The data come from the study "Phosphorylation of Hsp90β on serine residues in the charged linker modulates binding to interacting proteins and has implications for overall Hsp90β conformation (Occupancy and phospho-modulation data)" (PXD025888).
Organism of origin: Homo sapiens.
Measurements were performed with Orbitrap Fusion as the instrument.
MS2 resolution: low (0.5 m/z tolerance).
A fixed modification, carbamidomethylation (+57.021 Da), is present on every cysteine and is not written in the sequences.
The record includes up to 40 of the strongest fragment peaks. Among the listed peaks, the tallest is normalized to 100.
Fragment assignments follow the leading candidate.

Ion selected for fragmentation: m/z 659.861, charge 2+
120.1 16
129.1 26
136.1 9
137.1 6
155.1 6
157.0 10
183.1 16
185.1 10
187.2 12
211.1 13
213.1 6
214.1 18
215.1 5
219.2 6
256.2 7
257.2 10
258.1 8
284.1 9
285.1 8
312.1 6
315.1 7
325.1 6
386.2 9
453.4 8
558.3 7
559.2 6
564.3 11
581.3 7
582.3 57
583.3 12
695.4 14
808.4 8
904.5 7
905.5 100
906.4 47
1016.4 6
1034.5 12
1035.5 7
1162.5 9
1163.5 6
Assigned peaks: y1 (185.1) | y4 (582.3) | y5 (695.4) | y6 (808.4) | y7 (905.5) | y7(2+) (453.4) | y8 (1034.5) | y10 (1162.5) | b2 (157.0) | b3 (214.1) | b4 (285.1) | y4-18 (564.3) | y8-18 (1016.4) | a2 (129.1) | a4 (257.2) | a5 (386.2) | y4 isotope (583.3) | y7 isotope (906.4) | y8 isotope (1035.5) | y10 isotope (1163.5)
Candidates:
- GVGAEPLLPWNR(+10.01), 0.99
Elemental formula: C54[13C]6H93N13[15N]4O16
Theoretical neutral mass: 1317.7069 Da
Explained intensity: 70%
Bond coverage: 8 of 11
Protein's organism: Homo sapiens
Stretches of unproven order: G1-V2, P9-N11